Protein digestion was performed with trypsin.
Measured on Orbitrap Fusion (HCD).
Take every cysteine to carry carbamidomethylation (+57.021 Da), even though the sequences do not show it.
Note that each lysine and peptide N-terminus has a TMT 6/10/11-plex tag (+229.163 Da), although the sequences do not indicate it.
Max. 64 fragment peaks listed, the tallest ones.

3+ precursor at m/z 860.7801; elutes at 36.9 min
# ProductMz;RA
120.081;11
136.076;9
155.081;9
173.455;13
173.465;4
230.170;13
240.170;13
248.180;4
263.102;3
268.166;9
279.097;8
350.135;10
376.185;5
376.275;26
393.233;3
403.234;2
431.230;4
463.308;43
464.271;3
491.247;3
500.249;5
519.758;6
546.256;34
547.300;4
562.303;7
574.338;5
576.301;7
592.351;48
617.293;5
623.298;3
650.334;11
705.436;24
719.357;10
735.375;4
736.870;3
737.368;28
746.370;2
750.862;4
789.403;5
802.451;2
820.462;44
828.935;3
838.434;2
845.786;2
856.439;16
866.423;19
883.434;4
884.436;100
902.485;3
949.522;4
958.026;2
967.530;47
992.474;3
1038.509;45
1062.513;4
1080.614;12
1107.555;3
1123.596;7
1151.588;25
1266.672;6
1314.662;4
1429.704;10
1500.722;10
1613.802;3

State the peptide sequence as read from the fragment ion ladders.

Precursor: m/z 860.7801; charge: 3+; neutral mass: 2579.318 Da.

For the y series, read from the C-terminus and start from water plus a proton (19.018):
y1 376.275: +357.257 = K(+229.16)
y2 463.308: +87.033 = S
y3 592.351: +129.043 = E
y4 705.436: +113.085 = L/I
y5 820.462: +115.026 = D
y6 967.530: +147.068 = F
y7 1080.614: +113.084 = L/I
y9 1266.672: +186.058 = a gap that fits A + D, or E + G (order open)
Subtract the last y ion from the whole peptide (MH+): 1313.65 = an open gap

b ions read from the N-terminal end; the starting point is a proton (1.007):
b1 393.233: +392.226 = Y with the terminal +229.16
b2 464.271: +71.038 = A
b? 650.334: +186.063 = a gap that fits W, or A + D, or E + G (order open)
b? 737.368: +87.034 = S
b? 884.436: +147.068 = F
b? 1038.509: +154.073 = a gap that fits G + P (order open)
b? 1151.588: +113.079 = L/I
b? 1314.662: +163.074 = Y
b? 1500.722: +186.060 = a gap that fits W, or A + D, or E + G (order open)
b? 1613.802: +113.080 = L/I

Partial sequence: YA{186.063}SF{154.073}LY{186.060}LFDLESK. L = Leu or Ile.

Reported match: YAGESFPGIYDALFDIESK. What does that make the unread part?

Gap 186.063 -> GE (186.064)
Gap 154.073 -> PG (154.074)
Gap 186.060 -> DA (186.064)
The peptide's calculated mass is 2579.320 Da.

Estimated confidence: confident
Ion assignments: 120.081 imm F; 136.076 imm Y; 155.081 internal PG; 230.170 cleaved tag; 263.102 internal FD; 268.166 internal PGI; 279.097 internal YD; 350.135 internal YDA; 376.185 internal LFD; 376.275 y1; 393.233 b1; 431.230 internal PGIY; 463.308 y2; 464.271 b2; 546.256 internal PGIYD; 574.338 y3-18; 592.351 y3; 617.293 internal PGIYDA; 650.334 b4; 705.436 y4; 719.357 b5-18; 737.368 b5; 802.451 y5-18; 820.462 y5; 856.439 a6; 866.423 b6-18; 884.436 b6; 949.522 y6-18; 967.530 y6; 1038.509 b8; 1080.614 y7; 1123.596 a9; 1151.588 b9; 1266.672 y9; 1314.662 b10; 1500.722 b12; 1613.802 b13